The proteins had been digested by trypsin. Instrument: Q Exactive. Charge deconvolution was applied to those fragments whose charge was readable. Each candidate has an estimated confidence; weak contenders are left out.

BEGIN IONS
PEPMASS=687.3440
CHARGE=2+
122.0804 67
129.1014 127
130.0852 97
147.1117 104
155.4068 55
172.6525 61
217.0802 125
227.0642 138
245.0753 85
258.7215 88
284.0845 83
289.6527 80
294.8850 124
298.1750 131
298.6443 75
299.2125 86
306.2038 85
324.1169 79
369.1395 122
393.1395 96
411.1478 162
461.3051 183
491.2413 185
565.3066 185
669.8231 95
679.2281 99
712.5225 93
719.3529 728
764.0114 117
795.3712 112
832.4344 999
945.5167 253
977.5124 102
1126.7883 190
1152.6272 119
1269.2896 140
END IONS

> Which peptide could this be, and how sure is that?
- EDPSLILDTQDK (secure)

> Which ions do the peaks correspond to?
129.10: y1-H2O, 130.09: y1-NH3, 147.11: y1, 217.08: a2, 227.06: b2-H2O, 245.08: b2, 298.18: internal PSL, 324.12: b3-H2O, 411.15: b4-H2O, 491.24: y4, 565.31: y10 2+, 719.35: y6, 832.43: y7, 945.52: y8

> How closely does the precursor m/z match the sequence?
The theoretical value, m/z 687.3434, yields a relative error of +0.9 ppm.

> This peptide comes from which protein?
Octanoyltransferase LIP2, mitochondrial (LIP2, Q9SXP7), residues 223 to 234.